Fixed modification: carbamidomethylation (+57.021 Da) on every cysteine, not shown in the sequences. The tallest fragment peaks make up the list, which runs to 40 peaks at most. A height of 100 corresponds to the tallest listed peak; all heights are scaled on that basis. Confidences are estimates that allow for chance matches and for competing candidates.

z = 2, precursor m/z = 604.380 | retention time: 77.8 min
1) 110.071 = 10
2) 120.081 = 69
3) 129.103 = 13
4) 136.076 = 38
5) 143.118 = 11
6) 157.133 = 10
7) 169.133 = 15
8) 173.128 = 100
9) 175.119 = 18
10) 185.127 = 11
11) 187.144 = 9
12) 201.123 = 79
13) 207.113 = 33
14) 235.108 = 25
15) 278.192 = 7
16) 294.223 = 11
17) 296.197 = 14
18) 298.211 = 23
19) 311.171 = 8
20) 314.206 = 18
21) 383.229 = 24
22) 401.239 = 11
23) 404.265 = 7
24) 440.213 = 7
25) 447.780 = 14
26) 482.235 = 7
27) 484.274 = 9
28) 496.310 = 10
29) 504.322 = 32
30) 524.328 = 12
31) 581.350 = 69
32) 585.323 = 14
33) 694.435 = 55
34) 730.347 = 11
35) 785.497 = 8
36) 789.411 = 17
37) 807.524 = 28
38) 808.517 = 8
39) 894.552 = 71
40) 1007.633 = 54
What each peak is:
110.071	Imm-H
173.128	a2
175.119	y1
201.123	b2
296.197	b3-H2O
314.206	b3
383.229	b4-H2O
401.239	b4
404.265	y7++
447.780	y8++
496.310	b5-H2O
504.322	y9++
524.328	y4
581.350	y5
694.435	y6
807.524	y7
894.552	y8
1007.633	y9
Ranking:
#1 SILSLLGHVIR (almost certain, 99%)
PTMs: none
Formula: C55H98N16O14
Calculated mass: 1206.7448 Da
From protein: Hamartin (TSC1, Q92574)
Residues: 88-98
Residues the ladder does not order: S1-I2, H8-I10

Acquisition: Derived from Homo sapiens. Fragmentation was carried out by HCD.